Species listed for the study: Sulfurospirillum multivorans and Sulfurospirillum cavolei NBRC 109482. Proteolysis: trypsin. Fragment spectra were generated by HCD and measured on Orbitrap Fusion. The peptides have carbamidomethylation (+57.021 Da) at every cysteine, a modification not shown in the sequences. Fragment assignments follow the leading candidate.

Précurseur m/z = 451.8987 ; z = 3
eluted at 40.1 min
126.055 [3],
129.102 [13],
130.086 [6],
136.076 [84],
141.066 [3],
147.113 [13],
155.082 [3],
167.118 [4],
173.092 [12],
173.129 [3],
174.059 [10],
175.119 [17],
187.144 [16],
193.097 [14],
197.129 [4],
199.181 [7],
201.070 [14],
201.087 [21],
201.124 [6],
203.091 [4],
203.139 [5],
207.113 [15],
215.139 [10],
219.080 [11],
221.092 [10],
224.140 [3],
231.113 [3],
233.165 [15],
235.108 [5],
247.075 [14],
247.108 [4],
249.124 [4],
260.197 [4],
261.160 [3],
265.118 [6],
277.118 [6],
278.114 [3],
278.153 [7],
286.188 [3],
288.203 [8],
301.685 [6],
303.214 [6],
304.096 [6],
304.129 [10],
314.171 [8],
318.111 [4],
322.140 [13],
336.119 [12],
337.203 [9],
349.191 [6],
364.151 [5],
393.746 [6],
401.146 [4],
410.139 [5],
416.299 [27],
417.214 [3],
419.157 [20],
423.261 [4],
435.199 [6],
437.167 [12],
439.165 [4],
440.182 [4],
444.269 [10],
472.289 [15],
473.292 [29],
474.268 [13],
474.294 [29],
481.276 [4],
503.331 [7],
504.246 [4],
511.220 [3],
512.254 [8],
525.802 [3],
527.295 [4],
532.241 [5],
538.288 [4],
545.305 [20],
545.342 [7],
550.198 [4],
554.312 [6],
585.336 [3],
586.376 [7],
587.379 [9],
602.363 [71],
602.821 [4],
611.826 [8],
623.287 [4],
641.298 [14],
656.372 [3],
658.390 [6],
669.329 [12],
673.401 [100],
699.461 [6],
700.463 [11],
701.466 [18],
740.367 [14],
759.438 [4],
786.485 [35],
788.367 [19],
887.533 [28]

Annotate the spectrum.
147.113 -> y1, 303.214 -> y2, 416.299 -> y3, 545.342 -> y4, 602.363 -> y5, 301.685 -> y5²⁺, 673.401 -> y6, 337.203 -> y6²⁺, 786.485 -> y7, 393.746 -> y7²⁺, 887.533 -> y8, 444.269 -> y8²⁺, 525.802 -> y9²⁺, 554.312 -> y10²⁺, 611.826 -> y11²⁺, 247.075 -> b2, 304.096 -> b3, 129.102 -> y1-H2O, 130.086 -> y1-NH3, 286.188 -> y2-NH3, 585.336 -> y5-NH3, 656.372 -> y6-NH3, 545.305 -> y10-H2O²⁺, 602.821 -> y11-H2O²⁺, 550.198 -> b5-H2O, 219.080 -> a2, 187.144 -> int. TL-CO, 193.097 -> int. GY-CO, 197.129 -> int. TL-H2O, 215.139 -> int. TL, 221.092 -> int. GY, 247.108 -> int. YT-H2O, 265.118 -> int. YT, 304.129 -> int. GYT-H2O, 322.140 -> int. GYT, 336.119 -> int. DGY, 437.167 -> int. DGYT, 136.076 -> imm Y

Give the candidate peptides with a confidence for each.
MDGYTLAGEIRK (confidence 99%)

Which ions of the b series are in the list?
b2 and b3.

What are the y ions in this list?
y1, y2, y3, y4, y5, y6, y7, y8, y9, y10 and y11.